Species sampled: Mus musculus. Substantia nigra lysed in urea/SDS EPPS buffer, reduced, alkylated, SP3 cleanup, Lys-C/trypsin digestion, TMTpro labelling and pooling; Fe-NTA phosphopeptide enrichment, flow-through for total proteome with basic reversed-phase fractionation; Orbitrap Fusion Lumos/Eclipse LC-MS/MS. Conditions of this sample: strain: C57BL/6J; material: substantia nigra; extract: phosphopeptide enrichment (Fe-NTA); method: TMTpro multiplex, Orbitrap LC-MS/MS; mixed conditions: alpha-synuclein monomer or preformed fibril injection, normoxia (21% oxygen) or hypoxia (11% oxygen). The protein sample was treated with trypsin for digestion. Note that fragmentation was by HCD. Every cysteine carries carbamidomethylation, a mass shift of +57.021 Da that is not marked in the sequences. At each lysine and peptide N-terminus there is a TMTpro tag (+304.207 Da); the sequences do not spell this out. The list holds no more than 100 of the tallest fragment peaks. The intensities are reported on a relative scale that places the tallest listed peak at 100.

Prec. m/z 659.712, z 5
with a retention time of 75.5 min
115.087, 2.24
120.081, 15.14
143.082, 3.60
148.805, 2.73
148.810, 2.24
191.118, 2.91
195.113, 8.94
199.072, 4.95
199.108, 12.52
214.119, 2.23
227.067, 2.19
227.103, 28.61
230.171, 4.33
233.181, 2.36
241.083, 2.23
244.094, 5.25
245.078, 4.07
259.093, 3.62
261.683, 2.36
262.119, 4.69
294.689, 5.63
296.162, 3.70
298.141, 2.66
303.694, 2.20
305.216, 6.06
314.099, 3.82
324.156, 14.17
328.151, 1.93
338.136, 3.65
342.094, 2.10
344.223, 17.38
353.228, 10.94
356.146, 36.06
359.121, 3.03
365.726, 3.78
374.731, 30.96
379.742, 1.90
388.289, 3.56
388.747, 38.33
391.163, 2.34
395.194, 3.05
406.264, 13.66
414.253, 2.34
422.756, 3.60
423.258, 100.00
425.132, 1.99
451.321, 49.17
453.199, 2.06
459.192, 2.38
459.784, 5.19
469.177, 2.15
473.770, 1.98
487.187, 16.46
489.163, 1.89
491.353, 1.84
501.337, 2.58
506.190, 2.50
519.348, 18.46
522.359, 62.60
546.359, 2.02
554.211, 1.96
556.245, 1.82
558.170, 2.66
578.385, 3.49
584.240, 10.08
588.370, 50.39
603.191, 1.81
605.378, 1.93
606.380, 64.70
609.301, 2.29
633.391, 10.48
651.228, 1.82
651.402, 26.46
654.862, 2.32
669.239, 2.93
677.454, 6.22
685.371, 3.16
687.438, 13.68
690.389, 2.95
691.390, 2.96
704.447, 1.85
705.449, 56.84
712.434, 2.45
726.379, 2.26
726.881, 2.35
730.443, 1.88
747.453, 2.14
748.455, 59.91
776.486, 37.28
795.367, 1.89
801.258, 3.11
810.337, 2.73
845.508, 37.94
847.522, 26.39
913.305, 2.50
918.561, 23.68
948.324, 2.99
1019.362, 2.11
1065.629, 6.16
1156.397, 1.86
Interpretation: TLSVAAAFNEDEDS[+79.9663]EPEEMPPEAK [99%]
Modifications: phosphorylation on S14
Cleavages seen: 13 of 23
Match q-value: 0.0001
Source protein: PEST proteolytic signal-containing nuclear protein (Pcnp, Q6P8I4)
Location: 106-129
Species: Mus musculus
Precursor neutral mass: 3293.524 Da
Residues the ladder does not order: N9-M19
Peak identities:
m/z 451.321: y(1)
m/z 522.359: y(2)
m/z 261.683: y(2)^2
m/z 651.402: y(3)
m/z 748.455: y(4)
m/z 374.731: y(4)^2
m/z 845.508: y(5)
m/z 423.258: y(5)^2
m/z 406.264: b(1)
m/z 519.348: b(2)
m/z 606.380: b(3)
m/z 705.449: b(4)
m/z 776.486: b(5)
m/z 847.522: b(6)
m/z 918.561: b(7)
m/z 1065.629: b(8)
m/z 633.391: y(3)-H2O
m/z 730.443: y(4)-H2O
m/z 365.726: y(4)-H2O^2
m/z 414.253: y(5)-H2O^2
m/z 501.337: b(2)-H2O
m/z 588.370: b(3)-H2O
m/z 687.438: b(4)-H2O
m/z 491.353: a(2)
m/z 578.385: a(3)
m/z 677.454: a(4)
m/z 115.087: int AA-CO
m/z 143.082: int AA
m/z 195.113: int PP
m/z 199.108: int EP-CO
m/z 214.119: int AAA
m/z 227.067: int ED-H2O
m/z 227.103: int EP
m/z 241.083: int EE-H2O
m/z 244.094: int NE
m/z 245.078: int ED
m/z 259.093: int EE
m/z 262.119: int FN
m/z 298.141: int PEA
m/z 324.156: int PPE
m/z 338.136: int EPE-H2O
m/z 356.146: int EPE
m/z 359.121: int NED
m/z 391.163: int FNE
m/z 395.194: int PPEA
m/z 487.187: int PEEM
m/z 506.190: int FNED
m/z 584.240: int PEEMP
m/z 120.081: imm F
m/z 305.216: tag ion